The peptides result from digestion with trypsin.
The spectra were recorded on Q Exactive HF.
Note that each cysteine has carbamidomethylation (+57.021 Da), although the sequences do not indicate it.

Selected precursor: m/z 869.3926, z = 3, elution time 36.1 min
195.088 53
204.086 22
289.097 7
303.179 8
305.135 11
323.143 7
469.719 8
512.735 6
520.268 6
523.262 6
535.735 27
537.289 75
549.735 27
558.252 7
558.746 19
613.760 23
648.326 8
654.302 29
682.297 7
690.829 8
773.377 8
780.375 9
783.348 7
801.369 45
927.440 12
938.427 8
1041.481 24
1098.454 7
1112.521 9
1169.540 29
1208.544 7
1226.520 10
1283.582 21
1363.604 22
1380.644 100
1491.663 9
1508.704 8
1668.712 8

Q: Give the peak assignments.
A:
195.088	b2
289.097	internal-CQ
303.179	y2
305.135	b3-H2O
323.143	b3
469.719	b8 2+
512.735	y8-NH3 2+
520.268	y4-NH3
523.262	b5
537.289	y4
549.735	b9 2+
613.760	b10 2+
648.326	y5-H2O
654.302	b6
690.829	y12 2+
773.377	a7
780.375	y6
783.348	b14 2+
801.369	b7
927.440	y7
938.427	b8
1041.481	y8
1098.454	b9
1112.521	y9
1169.540	y10
1226.520	b10
1283.582	y11
1363.604	y12-NH3
1380.644	y12
1491.663	y13-NH3
1508.704	y13
1668.712	y14

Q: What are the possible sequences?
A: HGQSLMFHCQPNGANFNEPHQR
Est. probability: 0.99

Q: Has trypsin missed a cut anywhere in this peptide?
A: No site was missed.

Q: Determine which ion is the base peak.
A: The ion observed at m/z 1380.644 is y12. It represents the last 12 residues (PNGANFNEPHQR), charge 1+.

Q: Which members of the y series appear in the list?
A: y2, y4, y6, y7, y8, y9, y10, y11, y12, y13 and y14.